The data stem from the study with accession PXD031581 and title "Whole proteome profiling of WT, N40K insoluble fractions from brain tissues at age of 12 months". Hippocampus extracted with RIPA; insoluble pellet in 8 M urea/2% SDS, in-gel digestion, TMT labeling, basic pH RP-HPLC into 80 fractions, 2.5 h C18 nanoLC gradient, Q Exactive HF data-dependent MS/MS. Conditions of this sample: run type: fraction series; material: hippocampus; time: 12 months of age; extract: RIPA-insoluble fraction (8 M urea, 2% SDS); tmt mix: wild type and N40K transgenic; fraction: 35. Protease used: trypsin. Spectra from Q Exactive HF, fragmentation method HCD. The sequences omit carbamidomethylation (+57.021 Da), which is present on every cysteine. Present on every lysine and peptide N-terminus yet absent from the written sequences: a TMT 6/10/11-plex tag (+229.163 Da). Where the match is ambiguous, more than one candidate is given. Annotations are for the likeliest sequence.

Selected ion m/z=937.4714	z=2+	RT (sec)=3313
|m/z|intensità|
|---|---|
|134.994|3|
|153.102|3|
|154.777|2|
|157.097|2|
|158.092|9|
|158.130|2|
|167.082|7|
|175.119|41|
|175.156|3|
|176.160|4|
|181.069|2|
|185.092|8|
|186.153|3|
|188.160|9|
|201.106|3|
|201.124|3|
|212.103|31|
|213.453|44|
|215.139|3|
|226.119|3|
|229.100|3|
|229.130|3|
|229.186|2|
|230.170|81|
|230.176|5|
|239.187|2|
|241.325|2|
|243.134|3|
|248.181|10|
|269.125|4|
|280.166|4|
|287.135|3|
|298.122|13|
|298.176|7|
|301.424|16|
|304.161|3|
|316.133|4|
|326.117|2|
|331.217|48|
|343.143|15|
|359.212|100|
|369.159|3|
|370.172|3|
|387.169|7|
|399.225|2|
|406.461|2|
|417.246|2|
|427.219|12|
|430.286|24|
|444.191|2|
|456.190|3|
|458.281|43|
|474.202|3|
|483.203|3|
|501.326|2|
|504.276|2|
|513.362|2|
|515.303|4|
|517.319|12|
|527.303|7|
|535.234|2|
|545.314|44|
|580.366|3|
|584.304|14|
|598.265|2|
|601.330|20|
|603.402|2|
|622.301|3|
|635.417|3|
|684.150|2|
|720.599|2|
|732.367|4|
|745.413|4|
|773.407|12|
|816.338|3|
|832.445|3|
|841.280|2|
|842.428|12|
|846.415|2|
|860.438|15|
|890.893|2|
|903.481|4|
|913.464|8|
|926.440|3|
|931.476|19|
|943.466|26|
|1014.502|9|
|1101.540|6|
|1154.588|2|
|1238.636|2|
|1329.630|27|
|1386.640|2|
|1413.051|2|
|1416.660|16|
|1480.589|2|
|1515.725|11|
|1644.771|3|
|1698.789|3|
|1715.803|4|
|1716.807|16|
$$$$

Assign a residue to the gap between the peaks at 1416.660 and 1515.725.
That is a gap of 99.065, so it matches valine (V) (residue mass 99.068).

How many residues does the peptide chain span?
A total of 15 residues.

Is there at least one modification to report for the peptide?
Negative.

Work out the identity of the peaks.
m/z 157.10: int. SP-CO
m/z 158.09: y1-NH3
m/z 167.08: int. SP-H2O
m/z 175.12: y1
m/z 185.09: int. SP
m/z 201.11: int. PM-CO
m/z 201.12: int. SI
m/z 212.10: int. PN
m/z 215.14: int. IE-CO
m/z 229.10: int. PM
m/z 230.17: intact tag
m/z 243.13: int. IE
m/z 280.17: int. PSI-H2O
m/z 287.14: y2-NH3
m/z 298.12: int. SPM-H2O
m/z 298.18: int. PSI
m/z 304.16: y2
m/z 316.13: int. SPM
m/z 331.22: a1
m/z 343.14: int. PNM
m/z 359.21: b1
m/z 370.17: int. SAPN
m/z 387.17: int. PMSA
m/z 417.25: y3
m/z 427.22: int. PSIE
m/z 430.29: a2
m/z 458.28: b2
m/z 504.28: y4
m/z 517.32: a3
m/z 527.30: b3-H2O
m/z 545.31: b3
m/z 584.30: y5-NH3
m/z 598.27: int. PMSAPN
m/z 601.33: y5
m/z 732.37: y6
m/z 745.41: a5
m/z 773.41: b5
m/z 832.45: a6
m/z 842.43: b6-H2O
m/z 846.42: y7
m/z 860.44: b6
m/z 903.48: a7
m/z 913.46: b7-H2O
m/z 926.44: y8-NH3
m/z 931.48: b7
m/z 943.47: y8
m/z 1014.50: y9
m/z 1101.54: y10
m/z 1329.63: y12
m/z 1416.66: y13
m/z 1515.73: y14

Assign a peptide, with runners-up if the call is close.
EVSPMSAPNMPSIER (99%)

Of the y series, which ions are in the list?
y1, y2, y3, y4, y5, y6, y7, y8, y9, y10, y12, y13 and y14.

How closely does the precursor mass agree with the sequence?
Theoretical m/z = 937.4711, thus error = +0.3 ppm.

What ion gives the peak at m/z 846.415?
The annotation at m/z 846.415 is y7, which stands for the last 7 residues (NMPSIER), charge 1+.